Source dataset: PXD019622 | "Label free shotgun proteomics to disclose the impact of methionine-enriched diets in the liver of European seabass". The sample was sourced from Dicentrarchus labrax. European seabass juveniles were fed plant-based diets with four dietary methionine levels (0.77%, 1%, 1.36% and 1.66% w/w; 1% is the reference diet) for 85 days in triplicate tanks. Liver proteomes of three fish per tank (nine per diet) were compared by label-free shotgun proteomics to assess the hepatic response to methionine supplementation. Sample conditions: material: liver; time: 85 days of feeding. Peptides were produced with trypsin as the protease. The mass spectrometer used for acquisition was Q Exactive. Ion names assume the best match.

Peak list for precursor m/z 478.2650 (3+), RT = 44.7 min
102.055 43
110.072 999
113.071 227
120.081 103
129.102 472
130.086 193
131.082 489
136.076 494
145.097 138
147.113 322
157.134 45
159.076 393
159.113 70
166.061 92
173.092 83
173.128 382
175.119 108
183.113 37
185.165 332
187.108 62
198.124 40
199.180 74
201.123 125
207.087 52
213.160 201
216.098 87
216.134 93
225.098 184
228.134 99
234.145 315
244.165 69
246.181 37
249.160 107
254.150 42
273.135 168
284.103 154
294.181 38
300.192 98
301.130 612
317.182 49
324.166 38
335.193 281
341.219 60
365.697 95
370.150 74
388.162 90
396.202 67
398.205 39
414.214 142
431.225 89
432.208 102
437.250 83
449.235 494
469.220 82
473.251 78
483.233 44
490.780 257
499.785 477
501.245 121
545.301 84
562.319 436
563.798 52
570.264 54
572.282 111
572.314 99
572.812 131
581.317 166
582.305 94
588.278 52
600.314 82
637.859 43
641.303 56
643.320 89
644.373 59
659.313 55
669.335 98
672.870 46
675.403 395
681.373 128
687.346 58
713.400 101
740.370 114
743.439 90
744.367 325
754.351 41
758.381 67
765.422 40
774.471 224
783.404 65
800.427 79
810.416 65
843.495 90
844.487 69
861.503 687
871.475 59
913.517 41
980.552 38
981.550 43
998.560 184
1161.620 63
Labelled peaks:
- imm H, 110.072
- y1-H2O, 129.102
- y1-NH3, 130.086
- a2, 131.082
- imm Y, 136.076
- y1, 147.113
- b2, 159.076
- SV-CO internal, 159.113
- SI-CO internal, 173.128
- SI-H2O internal, 183.113
- VI-CO internal, 185.165
- SV internal, 187.108
- SI internal, 201.123
- HS-H2O internal, 207.087
- VI internal, 213.160
- NT internal, 216.098
- y2-H2O, 216.134
- HS internal, 225.098
- IN internal, 228.134
- y2, 234.145
- a3, 244.165
- b3-H2O, 254.150
- YH-CO internal, 273.135
- SVI internal, 300.192
- YH internal, 301.130
- y3-H2O, 317.182
- HSV internal, 324.166
- y3, 335.193
- IIN internal, 341.219
- YHS-H2O internal, 370.150
- YHS internal, 388.162
- IYH internal, 414.214
- y4-H2O, 431.225
- y4-NH3, 432.208
- HSVI internal, 437.250
- y4, 449.235
- y9-H2O 2+, 490.780
- y9 2+, 499.785
- SIYH internal, 501.245
- y5, 562.319
- b5, 572.282
- y10-H2O 2+, 572.314
- y10-H2O 2+ isotope, 572.812
- y10 2+, 581.317
- y11 2+, 637.859
- b6-H2O, 641.303
- b6, 659.313
- y6, 675.403
- y12 2+, 681.373
- b7-H2O, 740.370
- b7, 758.381
- y7, 774.471
- y8-H2O, 843.495
- y8, 861.503
- b8, 871.475
- y9-H2O, 980.552
- y9-H2O isotope, 981.550
- y9, 998.560
- y10, 1161.620
Peptide call: ASIYHSVIINTSK
P(correct): 99%
Molecular formula: C64H105N17O20; Calculated mass: 1431.7722 Da; Mass error: +0.7 ppm; Bond coverage: 12 of 12; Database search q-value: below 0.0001; Precursor neutral mass: 1431.773 Da; Order not fixed by the main ion series: none